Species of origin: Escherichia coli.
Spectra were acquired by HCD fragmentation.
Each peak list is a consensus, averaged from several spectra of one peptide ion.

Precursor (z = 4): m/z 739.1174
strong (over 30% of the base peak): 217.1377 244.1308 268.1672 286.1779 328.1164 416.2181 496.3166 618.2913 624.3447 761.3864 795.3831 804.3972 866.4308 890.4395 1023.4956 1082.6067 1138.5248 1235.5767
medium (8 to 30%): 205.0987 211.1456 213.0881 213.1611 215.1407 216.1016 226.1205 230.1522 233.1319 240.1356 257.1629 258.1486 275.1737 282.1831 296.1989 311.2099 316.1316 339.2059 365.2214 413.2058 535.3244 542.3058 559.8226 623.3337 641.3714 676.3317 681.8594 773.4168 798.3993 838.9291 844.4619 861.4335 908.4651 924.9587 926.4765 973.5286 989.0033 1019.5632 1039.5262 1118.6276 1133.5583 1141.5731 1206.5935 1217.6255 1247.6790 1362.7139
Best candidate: LATAWEGFTKGDWQN(deam)EVNVRDFIQK
Certainty: 99%
Modifications: deamidation on N15; Calculated mass: 2952.4406 Da; Matched intensity: 34%; Protein: Formate acetyltransferase 1 (pflB, P09373); Location: 8-32; Species: Escherichia coli; Order taken from the database: L1-T3, G7-F8, G11-D12, W13-Q14, N18-D21, F22-I23, Q24-K25
Peaks accounted for: 226.1205 internal ATA-H2O; 244.1308 internal ATA; 257.1629 y2-H2O; 258.1486 y2-NH3; 268.1672 y4^2+; 275.1737 y2; 286.1779 b3; 339.2059 b4-H2O; 535.3244 y4; 559.8226 y9^2+; 624.3447 y10^2+; 681.8594 y11^2+; 761.3864 y19^3+; 804.3972 y20^3+; 838.9291 y13^2+; 866.4308 y21^3+; 924.9587 y15^2+; 989.0033 y16^2+; 1019.5632 y8; 1039.5262 y17^2+; 1141.5731 y19^2+; 1247.6790 y10; 1362.7139 y11